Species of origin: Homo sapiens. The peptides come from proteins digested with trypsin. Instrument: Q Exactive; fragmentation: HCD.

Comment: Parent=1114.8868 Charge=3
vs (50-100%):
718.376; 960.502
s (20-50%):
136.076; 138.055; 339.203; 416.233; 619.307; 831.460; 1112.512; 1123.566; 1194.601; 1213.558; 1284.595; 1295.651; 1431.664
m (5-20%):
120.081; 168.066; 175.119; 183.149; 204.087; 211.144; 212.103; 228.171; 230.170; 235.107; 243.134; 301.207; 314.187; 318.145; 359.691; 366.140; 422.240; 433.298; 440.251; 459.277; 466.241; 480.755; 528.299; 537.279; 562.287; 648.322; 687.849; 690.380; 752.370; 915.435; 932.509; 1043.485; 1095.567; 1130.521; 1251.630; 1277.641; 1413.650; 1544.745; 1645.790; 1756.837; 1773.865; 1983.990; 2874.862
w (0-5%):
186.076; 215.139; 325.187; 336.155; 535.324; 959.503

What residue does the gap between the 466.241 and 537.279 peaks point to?
It works out to 71.038, which fits alanine (A) (residue mass 71.037).

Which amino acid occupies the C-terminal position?
R = arginine.

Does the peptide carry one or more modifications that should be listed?
Yes, the peptide has a TMT 6/10/11-plex tag on the N-terminus, carbamidomethylation on C4 and oxidation on M18.

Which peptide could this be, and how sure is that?
(tmt)-AGTC(cam)VLEYATPLQTLFAM(ox)SQYSQAGFSR
Confidence in the match: 99%

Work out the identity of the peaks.
960.50 (b7+), 718.38 (b5+), 831.46 (b6+), 1431.66 (y13-CH4SO+), 1284.60 (y12-CH4SO+), 1194.60 (b9+), 1295.65 (b10+), 1123.57 (b8+), 136.08 (immonium Y), 619.31 (b4+), 339.20 (PLQ internal), 1213.56 (y11-CH4SO+), 1112.51 (y10-H2O+), 230.17 (tag ion), 1277.64 (b10-H2O+), 183.15 (PL-CO internal), 690.38 (a5+), 1645.79 (y15-CH4SO+), 211.14 (PL internal), 1544.75 (y14-CH4SO+), 440.25 (TPLQ internal), 915.44 (y8+), 932.51 (a7+), 1983.99 (y18-CH4SO+), 243.13 (LE internal), 752.37 (y7+), 1773.87 (y16-CH4SO+), 537.28 (y5+), 466.24 (y4+), 120.08 (immonium F), 1095.57 (a8+), 175.12 (y1+), 459.28 (b3+), 318.15 (YAT-H2O internal), 235.11 (YA internal), 1043.49 (y9+), 301.21 (b1+), 1130.52 (y10+), 215.14 (TL internal), 336.16 (YAT internal)